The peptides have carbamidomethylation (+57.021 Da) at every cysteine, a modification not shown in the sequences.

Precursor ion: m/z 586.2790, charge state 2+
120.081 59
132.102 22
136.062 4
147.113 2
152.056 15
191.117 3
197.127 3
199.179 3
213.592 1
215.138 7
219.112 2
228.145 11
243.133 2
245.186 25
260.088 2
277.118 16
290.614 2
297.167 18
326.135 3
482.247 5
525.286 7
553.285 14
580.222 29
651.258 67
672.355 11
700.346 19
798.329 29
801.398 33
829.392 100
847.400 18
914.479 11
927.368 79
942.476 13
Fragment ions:
y1 +I	132.102
y2 +L	245.186
b2 +RA	228.145
b5 +S(ph)GQ	580.222
b5++	290.614
b6 +A	651.258
b6++	326.135
b7 +F	798.329
b8 +E	927.368
b3-H3PO4	297.167
b5-H3PO4	482.247
b6-H3PO4	553.285
b7-H3PO4	700.346
b8-H3PO4	829.392
b9-H3PO4	942.476
internal-AF-CO	191.117
internal-EL-CO	215.138
internal-AF	219.112
internal-EL	243.133
internal-FE	277.118
Imm-F	120.081
Interpretation: RAS(ph)GQAFELI (almost certain)
Modified residues: phosphorylation on S3; Chemical formula: C48H79N14O18P; Monoisotopic mass: 1170.5434 Da; Mass error: +0.0 ppm; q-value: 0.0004

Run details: Species of origin: Homo sapiens. The digest was prepared with trypsin. The peptides were measured on Q Exactive Plus.